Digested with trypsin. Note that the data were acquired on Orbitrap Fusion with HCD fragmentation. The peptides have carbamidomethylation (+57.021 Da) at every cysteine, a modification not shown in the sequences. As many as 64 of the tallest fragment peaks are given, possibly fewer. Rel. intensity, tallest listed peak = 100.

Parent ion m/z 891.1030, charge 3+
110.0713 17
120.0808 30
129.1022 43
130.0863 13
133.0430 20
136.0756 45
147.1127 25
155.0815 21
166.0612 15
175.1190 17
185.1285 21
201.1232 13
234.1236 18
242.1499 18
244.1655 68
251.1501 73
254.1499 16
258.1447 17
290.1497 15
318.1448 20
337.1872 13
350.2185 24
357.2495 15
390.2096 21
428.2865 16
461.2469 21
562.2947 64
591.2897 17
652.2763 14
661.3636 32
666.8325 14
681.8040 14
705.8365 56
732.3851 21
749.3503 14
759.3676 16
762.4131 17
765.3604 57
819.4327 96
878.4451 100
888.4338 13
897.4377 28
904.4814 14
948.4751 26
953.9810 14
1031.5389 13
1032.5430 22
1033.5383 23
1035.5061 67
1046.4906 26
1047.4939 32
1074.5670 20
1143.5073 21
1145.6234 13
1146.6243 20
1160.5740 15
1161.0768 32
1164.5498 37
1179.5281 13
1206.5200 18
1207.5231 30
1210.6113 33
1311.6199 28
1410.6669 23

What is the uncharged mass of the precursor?
By the relation M = (m/z − 1.00728) × 3, M is 2670.287 Da.

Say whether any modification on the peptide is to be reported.
The answer is no.

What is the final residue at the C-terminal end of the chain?
The residue is arginine (R).

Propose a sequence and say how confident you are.
KDNMYILPVGTQFESEGTVTATNR
How sure: 99%

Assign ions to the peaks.
Imm-F = 120.0808, Imm-Y = 136.0756, y1 = 175.1190, internal TV = 201.1232, internal PVG = 254.1499, internal VGT = 258.1447, y3 = 390.2096, y4 = 461.2469, y5 = 562.2947, b5 = 652.2763, y6 = 661.3636, y7 = 762.4131, b6 = 765.3604, y8 = 819.4327, b7 = 878.4451, y17-18^2+ = 888.4338, y17^2+ = 897.4377, y9 = 948.4751, y18^2+ = 953.9810, y10 = 1035.5061, b9 = 1074.5670, y11 = 1164.5498, y12 = 1311.6199

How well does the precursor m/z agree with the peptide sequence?
Taking 891.1059 as the calculated m/z, the error equals -3.3 ppm.